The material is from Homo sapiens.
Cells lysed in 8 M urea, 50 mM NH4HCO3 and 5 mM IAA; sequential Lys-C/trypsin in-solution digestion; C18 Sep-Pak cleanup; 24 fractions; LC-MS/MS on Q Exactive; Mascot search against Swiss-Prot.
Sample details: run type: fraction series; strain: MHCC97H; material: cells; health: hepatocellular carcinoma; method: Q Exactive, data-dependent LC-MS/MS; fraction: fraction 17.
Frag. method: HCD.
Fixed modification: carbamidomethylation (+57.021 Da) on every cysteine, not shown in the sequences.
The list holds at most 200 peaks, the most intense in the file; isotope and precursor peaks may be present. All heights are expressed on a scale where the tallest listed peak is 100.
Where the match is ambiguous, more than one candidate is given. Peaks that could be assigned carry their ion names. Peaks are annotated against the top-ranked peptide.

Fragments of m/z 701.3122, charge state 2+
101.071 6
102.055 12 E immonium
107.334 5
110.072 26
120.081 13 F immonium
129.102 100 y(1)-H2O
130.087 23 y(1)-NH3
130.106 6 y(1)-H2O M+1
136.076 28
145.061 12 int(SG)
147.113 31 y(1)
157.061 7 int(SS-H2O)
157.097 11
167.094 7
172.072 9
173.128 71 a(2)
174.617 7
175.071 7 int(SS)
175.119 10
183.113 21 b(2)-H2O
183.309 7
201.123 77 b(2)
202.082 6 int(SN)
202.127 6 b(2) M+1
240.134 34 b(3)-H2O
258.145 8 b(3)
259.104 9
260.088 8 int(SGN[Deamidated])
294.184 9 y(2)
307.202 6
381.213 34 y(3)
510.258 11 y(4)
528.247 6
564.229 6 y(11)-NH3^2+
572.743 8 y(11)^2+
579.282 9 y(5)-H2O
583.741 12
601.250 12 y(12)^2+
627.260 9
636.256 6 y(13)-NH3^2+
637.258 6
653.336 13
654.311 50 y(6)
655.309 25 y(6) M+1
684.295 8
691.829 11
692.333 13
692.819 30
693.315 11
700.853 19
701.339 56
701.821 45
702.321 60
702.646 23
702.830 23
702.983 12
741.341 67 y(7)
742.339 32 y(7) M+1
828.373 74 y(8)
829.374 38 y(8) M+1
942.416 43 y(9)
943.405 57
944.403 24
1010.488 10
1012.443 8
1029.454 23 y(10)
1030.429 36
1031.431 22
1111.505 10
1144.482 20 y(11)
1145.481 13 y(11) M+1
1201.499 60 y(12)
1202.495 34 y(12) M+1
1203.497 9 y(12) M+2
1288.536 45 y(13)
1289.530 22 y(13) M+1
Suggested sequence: LSGN[Deamidated]SNSSGSESFK, 0.60 or LSGNSN[Deamidated]SSGSESFK, 0.35
These differ only in where the modification sits.
Protein match: Protein SCAF11 (SCAF11, Q99590)
Location: 1103-1116
Taxon: Homo sapiens
Precursor neutral mass: 1400.610 Da